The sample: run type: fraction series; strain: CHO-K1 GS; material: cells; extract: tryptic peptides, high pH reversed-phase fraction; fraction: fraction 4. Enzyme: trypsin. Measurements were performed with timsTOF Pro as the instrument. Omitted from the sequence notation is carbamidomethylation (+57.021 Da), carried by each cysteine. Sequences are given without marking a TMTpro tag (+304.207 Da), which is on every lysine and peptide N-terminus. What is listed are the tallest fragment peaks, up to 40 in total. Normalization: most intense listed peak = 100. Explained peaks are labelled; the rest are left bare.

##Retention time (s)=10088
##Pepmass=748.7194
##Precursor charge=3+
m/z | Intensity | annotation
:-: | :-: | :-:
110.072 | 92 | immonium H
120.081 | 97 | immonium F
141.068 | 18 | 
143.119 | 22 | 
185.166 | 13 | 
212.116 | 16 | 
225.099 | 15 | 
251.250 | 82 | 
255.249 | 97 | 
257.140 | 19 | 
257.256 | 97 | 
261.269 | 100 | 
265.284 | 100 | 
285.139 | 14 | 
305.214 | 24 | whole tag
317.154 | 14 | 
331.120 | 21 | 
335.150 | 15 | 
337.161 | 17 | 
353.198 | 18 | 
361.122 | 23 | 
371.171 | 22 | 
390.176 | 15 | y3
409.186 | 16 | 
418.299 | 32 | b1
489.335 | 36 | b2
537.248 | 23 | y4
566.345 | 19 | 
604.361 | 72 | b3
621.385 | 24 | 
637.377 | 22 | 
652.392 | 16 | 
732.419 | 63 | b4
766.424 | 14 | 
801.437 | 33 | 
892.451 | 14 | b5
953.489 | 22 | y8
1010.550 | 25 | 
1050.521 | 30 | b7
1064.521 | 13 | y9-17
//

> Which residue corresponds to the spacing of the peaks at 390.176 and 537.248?
Taking the difference yields 147.072, in agreement with phenylalanine (F), residue mass 147.068.

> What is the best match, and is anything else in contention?
- LADQCTGLQGFLVFHSF (0.99)

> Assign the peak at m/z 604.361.
For m/z 604.361, the assignment is b3: the first 3 residues (LAD), charge 1+.

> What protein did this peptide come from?
Tubulin alpha-1A chain (TUBA1A, P68362), residues 125 to 141; number of other genes with the same peptide: 11.